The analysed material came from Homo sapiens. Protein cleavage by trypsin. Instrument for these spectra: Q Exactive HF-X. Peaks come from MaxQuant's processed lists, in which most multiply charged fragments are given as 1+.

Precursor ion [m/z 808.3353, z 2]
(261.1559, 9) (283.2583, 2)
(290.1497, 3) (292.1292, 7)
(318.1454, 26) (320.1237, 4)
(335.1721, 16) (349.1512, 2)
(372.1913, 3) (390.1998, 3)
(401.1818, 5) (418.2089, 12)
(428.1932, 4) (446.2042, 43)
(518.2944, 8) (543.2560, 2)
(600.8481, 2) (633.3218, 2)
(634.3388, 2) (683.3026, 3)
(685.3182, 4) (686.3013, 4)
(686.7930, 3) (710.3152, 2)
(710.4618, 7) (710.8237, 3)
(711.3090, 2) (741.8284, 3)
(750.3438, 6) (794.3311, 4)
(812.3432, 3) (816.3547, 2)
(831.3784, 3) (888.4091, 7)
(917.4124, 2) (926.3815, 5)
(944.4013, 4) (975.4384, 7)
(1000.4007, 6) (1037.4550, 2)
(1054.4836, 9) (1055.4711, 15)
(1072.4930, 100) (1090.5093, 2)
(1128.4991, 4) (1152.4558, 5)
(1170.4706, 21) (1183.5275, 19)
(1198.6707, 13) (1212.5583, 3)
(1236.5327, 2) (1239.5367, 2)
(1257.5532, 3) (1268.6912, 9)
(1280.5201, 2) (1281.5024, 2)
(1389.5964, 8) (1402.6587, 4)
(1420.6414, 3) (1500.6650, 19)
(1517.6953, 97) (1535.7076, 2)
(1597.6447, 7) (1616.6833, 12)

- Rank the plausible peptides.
  #1 PGYQPSGES[Phospho]DKENK - secure, 98%

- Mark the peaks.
  261.1559 (y2), 290.1497 (a3), 292.1292 (internal-YQ), 318.1454 (b3), 349.1512 (internal-GYQ), 372.1913 (y3-H2O), 390.1998 (y3), 418.2089 (a4), 428.1932 (b4-H2O), 446.2042 (b4), 518.2944 (y4), 543.2560 (b5), 633.3218 (y5), 686.3013 (b13-H3PO4++), 710.8237 (y13-H3PO4++), 816.3547 (b8), 831.3784 (y7-H3PO4), 888.4091 (y8-H3PO4), 975.4384 (y9-H3PO4), 1000.4007 (b10-H3PO4), 1072.4930 (y10-H3PO4), 1128.4991 (b11-H3PO4), 1152.4558 (y10-H2O), 1170.4706 (y10), 1280.5201 (y11-H2O), 1281.5024 (y11-NH3), 1420.6414 (y13-H3PO4)

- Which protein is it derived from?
  Centrosome-associated protein 350 (CEP350, Q5VT06), residues 687 to 700.

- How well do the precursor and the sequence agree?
  Using the theoretical m/z of 808.3354, one obtains an error of -0.2 ppm.